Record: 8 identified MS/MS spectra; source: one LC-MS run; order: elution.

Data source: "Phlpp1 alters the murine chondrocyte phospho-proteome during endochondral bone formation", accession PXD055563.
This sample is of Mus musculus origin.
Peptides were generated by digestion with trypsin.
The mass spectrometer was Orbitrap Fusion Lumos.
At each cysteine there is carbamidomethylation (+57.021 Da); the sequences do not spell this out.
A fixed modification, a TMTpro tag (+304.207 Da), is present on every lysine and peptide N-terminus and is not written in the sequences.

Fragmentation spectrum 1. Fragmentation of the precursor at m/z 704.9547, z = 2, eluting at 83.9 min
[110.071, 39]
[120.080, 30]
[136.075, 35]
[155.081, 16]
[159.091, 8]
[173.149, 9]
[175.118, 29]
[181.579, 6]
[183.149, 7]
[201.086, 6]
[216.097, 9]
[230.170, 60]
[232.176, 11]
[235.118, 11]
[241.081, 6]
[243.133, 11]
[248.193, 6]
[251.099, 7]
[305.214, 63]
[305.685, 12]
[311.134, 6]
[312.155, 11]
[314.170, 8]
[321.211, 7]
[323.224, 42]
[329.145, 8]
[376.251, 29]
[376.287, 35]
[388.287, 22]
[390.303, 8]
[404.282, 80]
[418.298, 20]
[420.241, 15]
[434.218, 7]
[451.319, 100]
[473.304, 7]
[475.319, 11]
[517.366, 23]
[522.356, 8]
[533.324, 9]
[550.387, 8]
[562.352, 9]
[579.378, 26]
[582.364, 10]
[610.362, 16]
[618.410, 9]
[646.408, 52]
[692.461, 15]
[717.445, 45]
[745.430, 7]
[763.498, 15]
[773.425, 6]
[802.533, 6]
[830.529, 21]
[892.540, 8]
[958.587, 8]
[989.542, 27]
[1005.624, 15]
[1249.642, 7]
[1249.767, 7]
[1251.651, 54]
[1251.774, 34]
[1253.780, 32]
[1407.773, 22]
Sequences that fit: {"VLEAIQK": "99%"}
Peak annotations:
m/z 451.319: y1
m/z 579.378: y2
m/z 692.461: y3
m/z 763.498: y4
m/z 892.540: y5
m/z 1005.624: y6
m/z 404.282: b1
m/z 517.366: b2
m/z 646.408: b3
m/z 717.445: b4
m/z 830.529: b5
m/z 958.587: b6
m/z 562.352: y2-NH3
m/z 376.287: a1
m/z 618.410: a3
m/z 802.533: a5
m/z 314.170: int. LEA
m/z 305.214: cleaved tag

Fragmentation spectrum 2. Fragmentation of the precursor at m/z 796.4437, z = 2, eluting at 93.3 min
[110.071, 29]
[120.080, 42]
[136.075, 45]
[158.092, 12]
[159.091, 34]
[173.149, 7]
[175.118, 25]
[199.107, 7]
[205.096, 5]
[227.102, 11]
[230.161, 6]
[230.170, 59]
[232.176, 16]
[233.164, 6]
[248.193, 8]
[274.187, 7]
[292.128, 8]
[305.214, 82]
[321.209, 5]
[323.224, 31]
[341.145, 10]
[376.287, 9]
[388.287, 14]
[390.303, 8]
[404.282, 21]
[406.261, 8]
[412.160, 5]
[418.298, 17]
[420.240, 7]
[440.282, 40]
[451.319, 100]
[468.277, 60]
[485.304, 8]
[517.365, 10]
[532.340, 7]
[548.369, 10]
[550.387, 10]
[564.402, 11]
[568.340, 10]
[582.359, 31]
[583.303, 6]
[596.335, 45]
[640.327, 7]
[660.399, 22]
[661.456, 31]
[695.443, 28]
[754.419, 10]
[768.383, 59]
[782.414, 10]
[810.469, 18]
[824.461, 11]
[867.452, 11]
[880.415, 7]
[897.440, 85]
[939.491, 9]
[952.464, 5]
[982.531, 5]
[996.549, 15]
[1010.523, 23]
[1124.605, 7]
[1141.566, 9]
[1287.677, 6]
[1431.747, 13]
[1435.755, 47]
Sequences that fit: {"YQWDIMK": "99%"}
Peak annotations:
m/z 451.319: y1
m/z 582.359: y2
m/z 695.443: y3
m/z 810.469: y4
m/z 996.549: y5
m/z 1124.605: y6
m/z 468.277: b1
m/z 596.335: b2
m/z 782.414: b3
m/z 897.440: b4
m/z 1010.523: b5
m/z 1141.566: b6
m/z 880.415: b4-NH3
m/z 440.282: a1
m/z 568.340: a2
m/z 754.419: a3
m/z 982.531: a5
m/z 136.075: Imm-Y
m/z 159.091: Imm-W
m/z 305.214: cleaved tag

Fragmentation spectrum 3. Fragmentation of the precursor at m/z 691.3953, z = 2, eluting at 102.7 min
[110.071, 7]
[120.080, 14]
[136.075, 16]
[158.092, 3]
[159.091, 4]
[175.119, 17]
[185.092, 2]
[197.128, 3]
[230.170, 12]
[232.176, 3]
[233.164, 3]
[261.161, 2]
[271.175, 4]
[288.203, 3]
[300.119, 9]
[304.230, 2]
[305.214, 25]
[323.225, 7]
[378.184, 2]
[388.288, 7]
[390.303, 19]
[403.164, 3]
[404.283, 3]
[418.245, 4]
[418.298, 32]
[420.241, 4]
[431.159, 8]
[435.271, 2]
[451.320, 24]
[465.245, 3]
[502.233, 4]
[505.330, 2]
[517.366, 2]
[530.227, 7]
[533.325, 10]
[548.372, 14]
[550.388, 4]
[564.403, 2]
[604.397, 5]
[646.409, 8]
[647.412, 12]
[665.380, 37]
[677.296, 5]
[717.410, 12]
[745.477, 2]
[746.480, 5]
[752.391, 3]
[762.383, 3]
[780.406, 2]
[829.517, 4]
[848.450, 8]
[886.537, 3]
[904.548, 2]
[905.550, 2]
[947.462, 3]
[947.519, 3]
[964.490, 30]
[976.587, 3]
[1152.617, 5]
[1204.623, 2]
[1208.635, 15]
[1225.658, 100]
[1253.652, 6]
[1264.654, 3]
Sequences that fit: {"IPSDMVFLR": "99%"}
Peak annotations:
m/z 175.119: y1
m/z 288.203: y2
m/z 435.271: y3
m/z 665.380: y5
m/z 780.406: y6
m/z 964.490: y8
m/z 418.298: b1
m/z 717.410: b4
m/z 848.450: b5
m/z 947.519: b6
m/z 158.092: y1-NH3
m/z 271.175: y2-NH3
m/z 418.245: y3-NH3
m/z 947.462: y8-NH3
m/z 390.303: a1
m/z 300.119: int. PSD
m/z 378.184: int. MVF
m/z 431.159: int. PSDM
m/z 530.227: int. PSDMV
m/z 677.296: int. PSDMVF
m/z 120.080: Imm-F
m/z 305.214: cleaved tag

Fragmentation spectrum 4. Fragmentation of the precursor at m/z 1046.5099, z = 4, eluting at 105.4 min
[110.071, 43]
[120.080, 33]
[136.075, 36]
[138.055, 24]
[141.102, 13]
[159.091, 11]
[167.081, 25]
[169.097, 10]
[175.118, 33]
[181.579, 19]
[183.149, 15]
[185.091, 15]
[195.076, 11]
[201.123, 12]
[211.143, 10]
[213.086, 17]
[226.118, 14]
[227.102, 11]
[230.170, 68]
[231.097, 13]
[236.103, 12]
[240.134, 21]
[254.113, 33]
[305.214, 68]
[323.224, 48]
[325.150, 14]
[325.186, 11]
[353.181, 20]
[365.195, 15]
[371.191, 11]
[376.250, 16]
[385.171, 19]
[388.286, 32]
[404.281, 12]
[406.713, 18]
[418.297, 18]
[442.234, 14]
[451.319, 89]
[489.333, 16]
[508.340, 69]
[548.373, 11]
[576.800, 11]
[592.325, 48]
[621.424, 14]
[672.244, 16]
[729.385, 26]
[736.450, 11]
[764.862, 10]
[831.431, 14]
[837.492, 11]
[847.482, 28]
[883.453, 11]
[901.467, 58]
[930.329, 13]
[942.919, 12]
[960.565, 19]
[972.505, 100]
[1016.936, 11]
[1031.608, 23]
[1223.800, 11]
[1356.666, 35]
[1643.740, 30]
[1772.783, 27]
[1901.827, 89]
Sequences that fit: {"TADHTAAPTADGDDEEMMATEVAPSSVVELTDLGK": "90%"}
Peak annotations:
m/z 451.319: y1
m/z 508.340: y2
m/z 621.424: y3
m/z 736.450: y4
m/z 837.492: y5
m/z 592.325: b3
m/z 729.385: b4
m/z 365.195: b4++
m/z 901.467: b6
m/z 972.505: b7
m/z 1356.666: b11
m/z 764.862: b13++
m/z 1643.740: b14
m/z 1772.783: b15
m/z 1901.827: b16
m/z 1016.936: b17++
m/z 406.713: b5-H2O++
m/z 883.453: b6-H2O
m/z 442.234: b6-H2O++
m/z 576.800: b9-H2O++
m/z 141.102: int. AP-CO
m/z 167.081: int. PS-H2O
m/z 169.097: int. AP
m/z 185.091: int. PS
m/z 213.086: int. TE-H2O
m/z 231.097: int. TE
m/z 240.134: int. AAP
m/z 371.191: int. PSSV
m/z 385.171: int. PTAD
m/z 110.071: Imm-H
m/z 305.214: cleaved tag

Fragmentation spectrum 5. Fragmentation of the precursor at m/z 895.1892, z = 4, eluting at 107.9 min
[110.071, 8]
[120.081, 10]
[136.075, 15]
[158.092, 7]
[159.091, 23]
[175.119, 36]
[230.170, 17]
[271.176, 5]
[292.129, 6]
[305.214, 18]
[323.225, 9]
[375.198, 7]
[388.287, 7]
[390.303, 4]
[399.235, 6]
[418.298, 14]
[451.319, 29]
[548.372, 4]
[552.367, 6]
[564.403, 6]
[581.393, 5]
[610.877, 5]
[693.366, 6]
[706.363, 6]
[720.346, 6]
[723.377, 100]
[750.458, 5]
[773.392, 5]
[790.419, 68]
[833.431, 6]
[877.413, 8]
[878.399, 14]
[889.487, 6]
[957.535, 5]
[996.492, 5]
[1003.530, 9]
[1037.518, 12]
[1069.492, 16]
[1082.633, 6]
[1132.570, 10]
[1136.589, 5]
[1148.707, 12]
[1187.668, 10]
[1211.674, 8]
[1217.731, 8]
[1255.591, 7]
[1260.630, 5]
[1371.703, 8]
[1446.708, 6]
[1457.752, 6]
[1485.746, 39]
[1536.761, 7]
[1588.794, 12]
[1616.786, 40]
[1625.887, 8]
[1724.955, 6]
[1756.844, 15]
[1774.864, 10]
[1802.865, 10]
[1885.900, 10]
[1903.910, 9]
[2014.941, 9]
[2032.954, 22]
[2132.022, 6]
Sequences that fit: {"SEKEECNMWTEVWQENVPGSFGGIR": "99%"}
Peak annotations:
m/z 175.119: y1
m/z 693.366: y7
m/z 790.419: y8
m/z 889.487: y9
m/z 1003.530: y10
m/z 1132.570: y11
m/z 1260.630: y12
m/z 1446.708: y13
m/z 773.392: y14++
m/z 1082.633: b4
m/z 1211.674: b5
m/z 1371.703: b6
m/z 1485.746: b7
m/z 1616.786: b8
m/z 1802.865: b9
m/z 1903.910: b10
m/z 2032.954: b11
m/z 2132.022: b12
m/z 158.092: y1-NH3
m/z 271.176: y2-NH3
m/z 1885.900: b10-H2O
m/z 2014.941: b11-H2O
m/z 1457.752: a7
m/z 1588.794: a8
m/z 1774.864: a9
m/z 292.129: int. GSF
m/z 120.081: Imm-F
m/z 159.091: Imm-W
m/z 305.214: cleaved tag

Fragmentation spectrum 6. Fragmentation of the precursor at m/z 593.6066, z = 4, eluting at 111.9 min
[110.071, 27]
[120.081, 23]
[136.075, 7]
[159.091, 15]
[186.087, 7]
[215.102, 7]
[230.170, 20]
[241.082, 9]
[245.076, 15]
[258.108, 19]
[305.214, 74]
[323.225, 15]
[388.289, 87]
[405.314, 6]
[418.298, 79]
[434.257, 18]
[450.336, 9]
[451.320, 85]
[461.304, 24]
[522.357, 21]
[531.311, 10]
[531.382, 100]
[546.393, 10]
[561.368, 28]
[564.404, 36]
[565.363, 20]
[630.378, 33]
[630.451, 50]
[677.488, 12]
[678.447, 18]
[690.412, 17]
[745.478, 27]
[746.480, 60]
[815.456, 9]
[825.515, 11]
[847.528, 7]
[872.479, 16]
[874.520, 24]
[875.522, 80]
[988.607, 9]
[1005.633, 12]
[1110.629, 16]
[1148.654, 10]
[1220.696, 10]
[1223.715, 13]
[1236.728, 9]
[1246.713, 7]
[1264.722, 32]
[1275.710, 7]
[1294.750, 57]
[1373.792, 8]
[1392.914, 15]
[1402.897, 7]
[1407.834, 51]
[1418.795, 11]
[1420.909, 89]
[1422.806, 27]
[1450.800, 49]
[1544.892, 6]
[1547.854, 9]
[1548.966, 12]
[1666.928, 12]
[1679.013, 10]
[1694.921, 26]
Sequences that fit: {"EIYRPVTTWPFIIK": "99%"}
Peak annotations:
m/z 451.320: y1
m/z 564.404: y2
m/z 677.488: y3
m/z 461.304: y5++
m/z 434.257: b1
m/z 1264.722: b8
m/z 1450.800: b9
m/z 1547.854: b10
m/z 1694.921: b11
m/z 546.393: y2-H2O
m/z 1246.713: b8-H2O
m/z 1236.728: a8
m/z 1422.806: a9
m/z 1666.928: a11
m/z 120.081: Imm-F
m/z 136.075: Imm-Y
m/z 159.091: Imm-W
m/z 305.214: cleaved tag

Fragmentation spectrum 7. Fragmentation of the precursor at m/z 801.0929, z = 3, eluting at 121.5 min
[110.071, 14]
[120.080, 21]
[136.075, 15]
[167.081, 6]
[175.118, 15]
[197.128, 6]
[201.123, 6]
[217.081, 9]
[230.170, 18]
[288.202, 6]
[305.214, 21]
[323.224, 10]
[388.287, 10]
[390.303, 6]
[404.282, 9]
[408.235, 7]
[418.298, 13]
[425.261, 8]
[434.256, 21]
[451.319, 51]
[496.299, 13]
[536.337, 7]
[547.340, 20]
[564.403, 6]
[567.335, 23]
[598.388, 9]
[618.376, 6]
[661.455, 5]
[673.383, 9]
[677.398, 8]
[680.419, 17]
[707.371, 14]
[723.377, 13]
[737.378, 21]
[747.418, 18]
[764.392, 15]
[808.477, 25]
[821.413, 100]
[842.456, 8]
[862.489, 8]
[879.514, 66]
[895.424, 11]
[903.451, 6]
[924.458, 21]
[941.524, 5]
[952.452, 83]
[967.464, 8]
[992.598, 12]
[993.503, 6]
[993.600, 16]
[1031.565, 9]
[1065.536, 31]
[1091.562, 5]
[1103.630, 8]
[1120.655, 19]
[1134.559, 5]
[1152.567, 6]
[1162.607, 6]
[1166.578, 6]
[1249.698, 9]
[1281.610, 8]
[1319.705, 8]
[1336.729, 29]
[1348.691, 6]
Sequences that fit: {"ELCGGMISEQIAQLAAHLR": "99%"}
Peak annotations:
m/z 175.118: y1
m/z 288.202: y2
m/z 425.261: y3
m/z 496.299: y4
m/z 567.335: y5
m/z 680.419: y6
m/z 808.477: y7
m/z 879.514: y8
m/z 992.598: y9
m/z 1120.655: y10
m/z 1249.698: y11
m/z 1336.729: y12
m/z 434.256: b1
m/z 547.340: b2
m/z 707.371: b3
m/z 764.392: b4
m/z 821.413: b5
m/z 952.452: b6
m/z 1065.536: b7
m/z 1152.567: b8
m/z 1281.610: b9
m/z 408.235: y3-NH3
m/z 862.489: y8-NH3
m/z 1103.630: y10-NH3
m/z 1319.705: y12-NH3
m/z 1134.559: b8-H2O
m/z 924.458: a6
m/z 201.123: int. IS
m/z 217.081: int. SE
m/z 110.071: Imm-H
m/z 305.214: cleaved tag

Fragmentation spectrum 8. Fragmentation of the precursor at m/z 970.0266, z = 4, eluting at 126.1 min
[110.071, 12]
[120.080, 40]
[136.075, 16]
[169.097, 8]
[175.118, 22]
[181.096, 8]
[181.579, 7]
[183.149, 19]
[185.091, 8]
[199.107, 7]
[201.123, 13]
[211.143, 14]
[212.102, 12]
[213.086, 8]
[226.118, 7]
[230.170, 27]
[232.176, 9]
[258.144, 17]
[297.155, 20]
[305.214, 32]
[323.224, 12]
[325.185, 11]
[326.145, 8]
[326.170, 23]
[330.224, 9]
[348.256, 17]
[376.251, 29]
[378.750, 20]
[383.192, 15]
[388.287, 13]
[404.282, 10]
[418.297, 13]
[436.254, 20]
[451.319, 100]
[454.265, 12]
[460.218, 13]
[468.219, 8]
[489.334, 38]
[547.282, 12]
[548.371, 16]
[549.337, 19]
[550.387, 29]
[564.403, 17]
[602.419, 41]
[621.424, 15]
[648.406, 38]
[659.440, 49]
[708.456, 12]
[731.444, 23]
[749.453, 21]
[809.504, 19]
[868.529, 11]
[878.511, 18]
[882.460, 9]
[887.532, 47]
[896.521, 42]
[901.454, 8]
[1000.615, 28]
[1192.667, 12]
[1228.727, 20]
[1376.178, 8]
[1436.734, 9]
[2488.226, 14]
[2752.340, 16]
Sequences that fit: {"MLVTFPAQYPNNAAPSFQFINPTTITSAVK": "90%"}
Peak annotations:
m/z 451.319: y1
m/z 550.387: y2
m/z 621.424: y3
m/z 708.456: y4
m/z 809.504: y5
m/z 436.254: b1
m/z 549.337: b2
m/z 648.406: b3
m/z 749.453: b4
m/z 896.521: b5
m/z 1192.667: b8
m/z 731.444: b4-H2O
m/z 878.511: b5-H2O
m/z 868.529: a5
m/z 258.144: int. SAV
m/z 297.155: int. PAQ
m/z 325.185: int. INP
m/z 326.145: int. PNN
m/z 460.218: int. PAQY
m/z 468.219: int. PNNAA
m/z 120.080: Imm-F
m/z 136.075: Imm-Y
m/z 305.214: cleaved tag